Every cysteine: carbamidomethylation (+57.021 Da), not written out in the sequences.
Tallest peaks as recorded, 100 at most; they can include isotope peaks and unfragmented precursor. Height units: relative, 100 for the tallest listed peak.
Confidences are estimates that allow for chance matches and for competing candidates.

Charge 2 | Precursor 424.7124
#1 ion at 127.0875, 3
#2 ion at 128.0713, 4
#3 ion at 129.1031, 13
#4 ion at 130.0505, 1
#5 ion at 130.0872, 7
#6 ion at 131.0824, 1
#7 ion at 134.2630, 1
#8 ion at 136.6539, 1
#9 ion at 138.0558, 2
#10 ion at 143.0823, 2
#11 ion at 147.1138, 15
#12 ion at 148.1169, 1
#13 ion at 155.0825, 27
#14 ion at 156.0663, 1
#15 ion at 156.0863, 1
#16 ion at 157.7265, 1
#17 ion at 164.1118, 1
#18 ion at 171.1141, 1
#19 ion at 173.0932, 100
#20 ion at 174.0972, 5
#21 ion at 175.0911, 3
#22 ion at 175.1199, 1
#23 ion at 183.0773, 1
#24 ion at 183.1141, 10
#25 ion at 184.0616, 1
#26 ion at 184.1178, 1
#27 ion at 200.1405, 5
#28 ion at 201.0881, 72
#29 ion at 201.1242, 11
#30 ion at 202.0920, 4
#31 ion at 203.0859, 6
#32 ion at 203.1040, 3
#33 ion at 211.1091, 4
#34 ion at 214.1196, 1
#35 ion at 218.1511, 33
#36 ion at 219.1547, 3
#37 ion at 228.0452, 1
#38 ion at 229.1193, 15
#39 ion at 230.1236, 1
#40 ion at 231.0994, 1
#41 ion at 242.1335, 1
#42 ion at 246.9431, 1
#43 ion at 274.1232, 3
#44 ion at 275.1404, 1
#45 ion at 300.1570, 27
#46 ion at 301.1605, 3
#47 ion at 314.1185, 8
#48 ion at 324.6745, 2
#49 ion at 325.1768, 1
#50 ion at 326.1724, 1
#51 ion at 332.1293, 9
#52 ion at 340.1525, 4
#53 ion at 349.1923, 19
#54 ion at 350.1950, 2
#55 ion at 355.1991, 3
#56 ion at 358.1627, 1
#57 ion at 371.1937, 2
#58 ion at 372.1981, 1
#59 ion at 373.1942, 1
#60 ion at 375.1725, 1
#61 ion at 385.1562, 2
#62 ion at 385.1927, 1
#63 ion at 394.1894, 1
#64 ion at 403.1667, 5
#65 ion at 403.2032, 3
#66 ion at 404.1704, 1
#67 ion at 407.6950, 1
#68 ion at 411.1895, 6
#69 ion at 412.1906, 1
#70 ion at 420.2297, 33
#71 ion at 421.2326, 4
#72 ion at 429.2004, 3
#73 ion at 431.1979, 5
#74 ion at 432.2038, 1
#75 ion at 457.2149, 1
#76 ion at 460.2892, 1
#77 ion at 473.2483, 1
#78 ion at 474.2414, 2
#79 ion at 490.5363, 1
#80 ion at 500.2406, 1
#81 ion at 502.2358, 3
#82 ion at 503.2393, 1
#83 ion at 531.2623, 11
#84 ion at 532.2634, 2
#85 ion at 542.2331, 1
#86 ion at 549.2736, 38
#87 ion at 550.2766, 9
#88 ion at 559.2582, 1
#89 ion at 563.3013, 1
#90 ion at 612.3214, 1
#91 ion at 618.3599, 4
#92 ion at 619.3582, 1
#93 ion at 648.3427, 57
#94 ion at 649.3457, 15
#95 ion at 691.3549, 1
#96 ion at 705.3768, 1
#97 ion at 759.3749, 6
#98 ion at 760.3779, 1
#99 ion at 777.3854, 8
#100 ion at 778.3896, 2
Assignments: 147.1138 (y1), 218.1511 (y2), 349.1923 (y3), 420.2297 (y4), 549.2736 (y5), 275.1404 (y5(2+)), 648.3427 (y6), 324.6745 (y6(2+)), 777.3854 (y7), 201.0881 (b2), 300.1570 (b3), 429.2004 (b4), 500.2406 (b5), 129.1031 (y1-H2O), 130.0872 (y1-NH3), 200.1405 (y2-H2O), 201.1242 (y2-NH3), 403.2032 (y4-NH3), 531.2623 (y5-H2O), 759.3749 (y7-H2O), 183.0773 (b2-H2O), 411.1895 (b4-H2O), 173.0932 (a2), 175.0911 (int AM-CO), 203.0859 (int AM), 211.1091 (int EV-H2O), 229.1193 (int EV), 274.1232 (int AMA), 314.1185 (int EAM-H2O), 332.1293 (int EAM), 340.1525 (int EVE-H2O), 358.1627 (int EVE), 403.1667 (int EAMA), 431.1979 (int VEAM), 148.1169 (y1+i), 174.0972 (a2+i), 202.0920 (b2+i), 219.1547 (y2+i), 230.1236 (int EV+i), 301.1605 (b3+i), 325.1768 (y6(2+)+i), 350.1950 (y3+i), 404.1704 (int EAMA+i), 412.1906 (b4-H2O+i), 421.2326 (y4+i), 432.2038 (int VEAM+i), 532.2634 (y5-H2O+i), 550.2766 (y5+i), 649.3457 (y6+i), 760.3779 (y7-H2O+i), 778.3896 (y7+i)
Proposed peptides:
1. AEVEAMAK | 0.99
Molecular formula: C35H61N9O13S
Calculated monoisotopic mass: 847.4110 Da
Intensity explained: 86%
Bond coverage: 7 of 7
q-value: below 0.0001
Source protein: RE1-silencing transcription factor-like isoform X4 (LOC113493546, A0A7E5VGK3)
Position in protein: 970-977
Protein's organism: Trichoplusia ni
Measured neutral mass: 847.410 Da
Order not shown by the fragments: none

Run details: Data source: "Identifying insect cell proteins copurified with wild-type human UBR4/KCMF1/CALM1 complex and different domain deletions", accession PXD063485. This one is from Trichoplusia ni. Recorded for this sample: strain: High Five cells; material: purified recombinant human UBR4/KCMF1/CALM1 complex with copurified insect proteins; extract: HisTrap affinity and size-exclusion purification. Proteins were digested with trypsin. Recorded with HCD fragmentation (instrument: Orbitrap Exploris 480).